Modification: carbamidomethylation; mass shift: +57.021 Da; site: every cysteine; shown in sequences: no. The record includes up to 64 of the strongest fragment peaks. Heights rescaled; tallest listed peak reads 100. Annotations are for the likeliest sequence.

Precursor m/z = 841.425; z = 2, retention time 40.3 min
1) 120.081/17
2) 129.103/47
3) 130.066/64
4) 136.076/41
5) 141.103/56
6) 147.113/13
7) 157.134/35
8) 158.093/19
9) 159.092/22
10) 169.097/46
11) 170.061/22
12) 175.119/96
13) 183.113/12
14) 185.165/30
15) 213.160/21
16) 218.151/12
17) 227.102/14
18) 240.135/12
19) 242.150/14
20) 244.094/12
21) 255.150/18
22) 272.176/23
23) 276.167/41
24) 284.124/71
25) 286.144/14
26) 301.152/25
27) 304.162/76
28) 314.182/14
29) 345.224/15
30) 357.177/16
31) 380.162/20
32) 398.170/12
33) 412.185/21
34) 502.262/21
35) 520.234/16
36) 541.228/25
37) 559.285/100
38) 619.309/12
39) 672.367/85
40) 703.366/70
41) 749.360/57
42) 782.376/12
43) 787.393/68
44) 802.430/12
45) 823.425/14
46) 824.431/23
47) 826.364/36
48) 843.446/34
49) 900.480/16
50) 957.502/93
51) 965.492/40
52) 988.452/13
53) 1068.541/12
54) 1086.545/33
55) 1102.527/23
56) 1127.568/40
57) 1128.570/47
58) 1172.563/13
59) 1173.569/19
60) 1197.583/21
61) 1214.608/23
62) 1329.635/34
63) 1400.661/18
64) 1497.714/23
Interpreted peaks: y1 (175.119) | y2 (276.167) | y4 (502.262) | y5 (559.285) | y6 (672.367) | y7 (787.393) | y8 (900.480) | y9 (957.502) | y10 (1086.545) | y11 (1214.608) | y12 (1329.635) | y13 (1400.661) | y14 (1497.714) | y14++ (749.360) | b8 (782.376) | y1-NH3 (158.093) | y10-H2O (1068.541) | y11-NH3 (1197.583) | a2 (157.134) | int(PAD) (284.124) | int(PADQ) (412.185) | int(PADQE) (541.228)
Top candidate: AIPADQEGLDIGPETR 99%
Elemental formula: C71H116N20O27
Intensity explained: 46%
Backbone bonds with an ion: 13 of 15
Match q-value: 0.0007
Protein's organism: Streptomyces peucetius
Precursor neutral mass: 1680.835 Da

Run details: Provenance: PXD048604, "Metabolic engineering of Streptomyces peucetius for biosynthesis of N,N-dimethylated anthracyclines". The material is from Streptomyces peucetius subsp. caesius. The protein sample was treated with trypsin for digestion. Spectra were acquired by HCD fragmentation; the instrument was Q Exactive HF.